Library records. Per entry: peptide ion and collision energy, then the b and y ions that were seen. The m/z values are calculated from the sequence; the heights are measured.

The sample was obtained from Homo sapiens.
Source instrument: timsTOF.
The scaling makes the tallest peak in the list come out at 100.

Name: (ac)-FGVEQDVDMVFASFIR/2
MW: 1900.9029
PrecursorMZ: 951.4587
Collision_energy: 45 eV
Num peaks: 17
247.108 87 b2
346.176 40 b3
435.271 82 y3
475.219 52 b4
522.303 100 y4
593.341 45 y5
718.304 58 b6
740.409 94 y6
817.373 42 b7
839.477 34 y7
932.400 23 b8
970.518 67 y8
1063.440 42 b9
1085.545 28 y9
1184.613 42 y10
1299.640 54 y11
1427.699 42 y12

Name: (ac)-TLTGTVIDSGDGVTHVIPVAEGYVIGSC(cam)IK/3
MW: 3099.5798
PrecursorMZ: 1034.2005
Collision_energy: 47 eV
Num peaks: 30
257.150 42 b2
358.197 58 b3
415.219 43 b4
470.252 56 y8^2
507.260 56 y4
516.266 51 b5
564.281 34 y5
615.335 33 b6
648.337 68 y12^2
677.365 39 y6
696.863 70 y13^2
728.419 100 b7
748.865 52 b15^2
871.469 46 y16^2
939.497 20 y8
996.518 43 y9
1086.062 37 y21^2
1125.561 39 y10
1129.578 40 y22^2
1187.091 35 y23^2
1196.598 37 y11
1212.618 52 b24^2
1243.633 29 y24^2
1293.168 20 y25^2
1295.666 31 y12
1343.691 33 y26^2
1372.202 51 y27^2
1392.719 20 y13
1422.726 25 y28^2
1505.803 35 y14

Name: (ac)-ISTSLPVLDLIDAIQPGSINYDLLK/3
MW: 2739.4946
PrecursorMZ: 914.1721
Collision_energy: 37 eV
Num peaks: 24
431.214 51 b4
488.308 39 y4
544.298 58 b5
560.306 58 y10^2
641.350 32 b6
680.877 63 y12^2
716.396 54 y13^2
740.419 61 b7
765.414 28 y6
853.503 37 b8
965.530 27 y8
968.530 31 b9
1022.552 44 y9
1081.614 41 b10
1099.109 33 y20^2
1119.604 100 y10
1155.651 43 y21^2
1194.698 23 b11
1247.663 21 y11
1249.691 22 y23^2
1309.725 37 b12
1360.747 29 y12
1380.762 29 b13
1493.846 25 b14

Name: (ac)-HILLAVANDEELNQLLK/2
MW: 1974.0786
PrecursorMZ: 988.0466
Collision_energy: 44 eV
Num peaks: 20
293.161 66 b2
373.281 60 y3
406.245 34 b3
501.340 28 y4
519.329 75 b4
590.366 60 b5
615.382 42 y5
689.434 95 b6
728.466 40 y6
760.472 95 b7
857.509 58 y7
986.552 32 y8
989.541 100 b9
1101.579 38 y9
1118.584 26 b10
1215.622 75 y10
1286.659 32 y11
1385.727 22 y12
1456.764 34 y13
1569.848 36 y14

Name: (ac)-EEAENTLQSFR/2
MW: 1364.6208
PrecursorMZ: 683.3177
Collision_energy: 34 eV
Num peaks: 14
301.103 12 b2
322.187 37 y2
372.140 37 b3
409.219 20 y3
501.183 25 b4
537.278 100 y4
615.226 19 b5
650.362 25 y5
716.273 11 b6
751.410 20 y6
865.453 48 y7
994.495 58 y8
1065.532 39 y9
1194.575 10 y10

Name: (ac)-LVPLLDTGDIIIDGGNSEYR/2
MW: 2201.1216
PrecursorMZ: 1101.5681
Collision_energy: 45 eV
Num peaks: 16
465.307 44 b4
467.225 100 y3
554.257 77 y4
578.391 58 b5
693.418 77 b6
725.321 96 y6
782.343 84 y7
794.466 93 b7
851.487 65 b8
897.370 71 y8
966.514 69 b9
1010.454 81 y9
1079.598 36 b10
1123.538 36 y10
1192.682 86 b11
1624.745 29 y15

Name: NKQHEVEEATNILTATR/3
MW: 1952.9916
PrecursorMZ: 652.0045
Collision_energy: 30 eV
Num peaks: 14
347.204 35 y3
448.251 100 y4
497.733 73 b8^2
508.263 84 b4
533.252 47 b9^2
561.336 51 y5
583.775 81 b10^2
640.797 73 b11^2
674.420 19 y6
697.339 69 b12^2
788.462 49 y7
994.459 63 b8
1065.496 51 b9
1280.587 18 b11